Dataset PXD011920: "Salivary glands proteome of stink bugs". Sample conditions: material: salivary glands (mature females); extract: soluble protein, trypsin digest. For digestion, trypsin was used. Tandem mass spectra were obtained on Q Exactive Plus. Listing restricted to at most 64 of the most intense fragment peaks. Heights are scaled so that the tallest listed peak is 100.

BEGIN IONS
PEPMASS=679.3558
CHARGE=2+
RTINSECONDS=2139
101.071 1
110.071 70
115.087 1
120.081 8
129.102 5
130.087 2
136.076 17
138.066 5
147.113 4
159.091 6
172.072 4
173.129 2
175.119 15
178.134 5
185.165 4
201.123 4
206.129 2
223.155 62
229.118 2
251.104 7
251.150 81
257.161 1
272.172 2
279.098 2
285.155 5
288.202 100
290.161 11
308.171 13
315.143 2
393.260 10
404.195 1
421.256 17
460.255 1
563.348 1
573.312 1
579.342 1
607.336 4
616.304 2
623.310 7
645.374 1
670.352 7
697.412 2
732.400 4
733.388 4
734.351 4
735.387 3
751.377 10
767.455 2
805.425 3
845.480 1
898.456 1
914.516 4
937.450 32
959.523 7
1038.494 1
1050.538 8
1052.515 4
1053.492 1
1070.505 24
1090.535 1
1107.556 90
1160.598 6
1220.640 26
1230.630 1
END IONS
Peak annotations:
imm. Q 101.071
imm. H 110.071
imm. Y 136.076
imm. W 159.091
y1 175.119
internal-DI-CO 201.123
a2 223.155
internal-DI 229.118
b2 251.150
y2 288.202
b3-H2O 290.161
b3 308.171
internal-WQ 315.143
a4 393.260
b4 421.256
y4 460.255
a5 579.342
b5 607.336
y5 623.310
parent-H2O++ 670.352
y6-NH3 734.351
b6 735.387
y6 751.377
b7 898.456
y7 937.450
y8 1050.538
b9 1070.505
y9-NH3 1090.535
y9 1107.556
y10 1220.640
What it could be: {"HLGIWQYGDIR": 0.99}
Modified residues: none
Monoisotopic mass: 1356.6939 Da
Precursor mass error: +2.3 ppm
Cleavages seen: 9 of 10
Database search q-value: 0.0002
Observed mass: 1356.697 Da
Residues whose order the peaks leave open: G8-D9